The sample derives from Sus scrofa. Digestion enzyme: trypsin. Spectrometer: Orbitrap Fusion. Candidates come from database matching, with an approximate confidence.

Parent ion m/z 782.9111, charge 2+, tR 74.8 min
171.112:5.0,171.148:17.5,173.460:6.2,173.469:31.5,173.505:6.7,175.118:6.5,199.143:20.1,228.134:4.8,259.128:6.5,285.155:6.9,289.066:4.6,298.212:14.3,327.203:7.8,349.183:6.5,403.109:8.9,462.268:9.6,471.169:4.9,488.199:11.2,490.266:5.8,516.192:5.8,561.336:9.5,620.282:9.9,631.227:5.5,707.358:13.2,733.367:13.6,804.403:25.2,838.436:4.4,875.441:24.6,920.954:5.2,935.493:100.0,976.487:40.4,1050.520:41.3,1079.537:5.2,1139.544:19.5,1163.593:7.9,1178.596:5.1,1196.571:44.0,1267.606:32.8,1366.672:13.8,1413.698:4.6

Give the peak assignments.
175.118: y1 | 620.282: y5 | 733.367: y6 | 804.403: y7 | 875.441: y8 | 976.487: y9 | 1139.544: y10 | 1196.571: y11 | 1267.606: y12 | 1366.672: y13 | 199.143: b2 | 298.212: b3 | 171.148: a2 | 171.112: int VA | 228.134: int LN | 327.203: int VVAG

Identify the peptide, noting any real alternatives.
  VVVAGYTAALNC[+58.0055]AVR	firm, 99%

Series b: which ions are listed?
b2 and b3.

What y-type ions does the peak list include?
y1, y5, y6, y7, y8, y9, y10, y11, y12 and y13.

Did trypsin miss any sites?
No missed sites.

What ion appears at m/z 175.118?
The ion y1 accounts for m/z 175.118: the last residue (R), charge 1+.